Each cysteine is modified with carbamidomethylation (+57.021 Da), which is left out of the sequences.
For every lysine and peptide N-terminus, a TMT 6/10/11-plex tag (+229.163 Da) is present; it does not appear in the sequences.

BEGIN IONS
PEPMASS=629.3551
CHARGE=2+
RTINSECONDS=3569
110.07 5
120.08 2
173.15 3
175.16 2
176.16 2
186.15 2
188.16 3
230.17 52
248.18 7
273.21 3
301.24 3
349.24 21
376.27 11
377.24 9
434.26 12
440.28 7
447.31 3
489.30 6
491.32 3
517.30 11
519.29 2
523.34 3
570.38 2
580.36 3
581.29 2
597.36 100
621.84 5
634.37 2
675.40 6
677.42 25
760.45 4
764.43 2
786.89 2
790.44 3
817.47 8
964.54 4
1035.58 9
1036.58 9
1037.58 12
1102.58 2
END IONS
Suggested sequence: FGM(ox)PGFK
How sure: 99%
Runners-up: none in contention
Modified residues: oxidation on M3; Formula: C54[13C]8H94N10[15N]2O13S; Error: -2.9 ppm; Explained intensity: 71%; Backbone bonds with an ion: 6 of 6; Protein's organism: Mus musculus; Measured neutral mass: 1256.696 Da; Residues whose order the peaks leave open: none
Assigned peaks: 120.08 (immonium F); 230.17 (cleaved tag); 349.24 (a1); 376.27 (y1); 377.24 (b1); 434.26 (b2); 517.30 (b3-CH4SO); 523.34 (y2); 580.36 (y3); 581.29 (b3); 597.36 (precursor-CH4SO++); 677.42 (y4); 760.45 (y5-CH4SO); 817.47 (y6-CH4SO)

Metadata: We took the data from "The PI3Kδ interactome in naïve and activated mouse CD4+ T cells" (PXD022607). Sampled organism(s): Mus musculus. The sample: material: CD4+ T cell blasts; extract: streptavidin affinity purification; mixed: p110δ-AviTag vs control pull-down, unstimulated vs TCR-stimulated. Enzyme: trypsin. How were the spectra acquired? On Q Exactive Plus, using HCD.